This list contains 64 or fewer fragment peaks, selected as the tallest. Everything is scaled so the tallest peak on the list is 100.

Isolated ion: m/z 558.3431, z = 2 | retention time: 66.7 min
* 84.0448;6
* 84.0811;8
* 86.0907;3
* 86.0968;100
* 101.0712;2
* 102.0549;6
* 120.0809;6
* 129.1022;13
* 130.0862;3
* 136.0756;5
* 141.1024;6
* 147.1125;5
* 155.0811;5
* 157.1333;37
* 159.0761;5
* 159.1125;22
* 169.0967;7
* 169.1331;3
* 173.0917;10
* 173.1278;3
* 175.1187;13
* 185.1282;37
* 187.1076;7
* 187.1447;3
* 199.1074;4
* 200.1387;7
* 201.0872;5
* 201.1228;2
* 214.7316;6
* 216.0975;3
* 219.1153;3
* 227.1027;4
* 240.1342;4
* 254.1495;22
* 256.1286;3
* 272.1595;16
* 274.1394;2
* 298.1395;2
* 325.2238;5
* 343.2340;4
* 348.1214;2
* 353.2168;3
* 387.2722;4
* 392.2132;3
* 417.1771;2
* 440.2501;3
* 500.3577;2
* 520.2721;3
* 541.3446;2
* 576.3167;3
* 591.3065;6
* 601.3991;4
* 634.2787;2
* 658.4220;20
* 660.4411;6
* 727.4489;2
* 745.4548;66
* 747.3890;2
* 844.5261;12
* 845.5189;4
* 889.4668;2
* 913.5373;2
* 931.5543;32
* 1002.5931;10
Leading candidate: IASVSGTIVLR
How sure: 99%
Modifications: none | Calculated mass: 1114.6710 Da | Precursor mass error: +0.6 ppm | Intensity explained: 71% | From protein: Nitrate/nitrite transporter (PANT1444_LOCUS3289, A0A7S0E3J4) | Residues: 111-121 | Neutral mass: 1114.672 Da | Order not shown by the fragments: V9-L10
Annotation: y1 = 175.1187 | y3 = 387.2722 | y4 = 500.3577 | y5 = 601.3991 | y6 = 658.4220 | y7 = 745.4548 | y8 = 844.5261 | y9 = 931.5543 | y10 = 1002.5931 | b2 = 185.1282 | b3 = 272.1595 | y7-H2O = 727.4489 | y9-H2O = 913.5373 | b3-H2O = 254.1495 | b4-H2O = 353.2168 | b5-H2O = 440.2501 | a2 = 157.1333 | int AS = 159.0761 | int SV-CO = 159.1125 | int SV-H2O = 169.0967 | int SV = 187.1076 | int SVS-H2O = 256.1286 | int SVS = 274.1394 | immonium L/I = 86.0968

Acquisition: Sample details: method: Q Exactive HF. Digestion: trypsin. The fragments were produced by HCD.